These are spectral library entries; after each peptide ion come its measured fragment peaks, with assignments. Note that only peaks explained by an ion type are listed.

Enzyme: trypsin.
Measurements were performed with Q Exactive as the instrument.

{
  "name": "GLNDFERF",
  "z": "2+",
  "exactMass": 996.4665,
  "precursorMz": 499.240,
  "data": [[827.367,39,"y(6)"],[810.340,18,"y(6)-NH3"],[713.325,19,"y(5)"],[598.298,43,"y(4)"],[451.230,34,"y(3)"],[433.219,8,"y(3)-H2O"],[322.187,22,"y(2)"],[305.161,11,"y(2)-NH3"],[277.118,11,"int(FE)"],[249.124,9,"int(FE-CO)"],[230.077,12,"int(ND)"],[171.113,18,"b(2)"],[166.086,6,"y(1)"],[143.118,100,"a(2)"],[120.081,64,"immonium F"]]
}
How sure: confident, 99%

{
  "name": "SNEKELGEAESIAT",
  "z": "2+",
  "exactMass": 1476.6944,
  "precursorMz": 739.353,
  "data": [[1156.509,35,"b(11)-H2O"],[958.450,29,"b(9)"],[887.410,56,"b(8)"],[701.347,38,"b(6)"],[331.125,26,"b(3)"],[202.082,44,"b(2)"],[191.103,44,"y(2)"],[173.092,100,"y(2)-H2O"],[120.066,35,"y(1)"]]
}
How sure: confident, 99%